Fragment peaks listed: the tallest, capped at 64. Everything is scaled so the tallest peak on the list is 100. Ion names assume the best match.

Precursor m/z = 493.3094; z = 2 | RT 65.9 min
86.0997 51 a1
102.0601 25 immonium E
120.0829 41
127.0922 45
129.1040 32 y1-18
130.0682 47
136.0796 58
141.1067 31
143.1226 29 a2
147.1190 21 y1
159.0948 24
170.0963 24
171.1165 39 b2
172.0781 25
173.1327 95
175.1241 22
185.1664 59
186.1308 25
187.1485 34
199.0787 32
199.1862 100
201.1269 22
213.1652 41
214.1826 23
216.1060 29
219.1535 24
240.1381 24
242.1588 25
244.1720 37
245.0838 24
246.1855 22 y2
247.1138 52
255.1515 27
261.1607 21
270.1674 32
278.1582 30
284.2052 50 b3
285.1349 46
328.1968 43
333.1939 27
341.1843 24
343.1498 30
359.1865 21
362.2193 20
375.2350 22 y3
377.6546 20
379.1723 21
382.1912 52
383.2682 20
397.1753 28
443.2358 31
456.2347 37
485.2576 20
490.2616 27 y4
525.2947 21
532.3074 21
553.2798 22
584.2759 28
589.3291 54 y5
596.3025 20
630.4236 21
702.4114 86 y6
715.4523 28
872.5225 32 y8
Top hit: IGILVDEVK - 0.99
Chemical formula: C45H80N10O14
Mass error: +19.0 ppm
Explained intensity: 23%
Cleavages seen: 8 of 8
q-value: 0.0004
Precursor neutral mass: 984.604 Da
Stretches of unproven order: none

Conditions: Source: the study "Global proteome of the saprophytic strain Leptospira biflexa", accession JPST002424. Recorded for this sample: organism: Leptospira biflexa; strain: serovar Patoc strain Patoc 1 (Paris); fraction: gel section 9. For digestion, trypsin was used. The instrument was Q Exactive.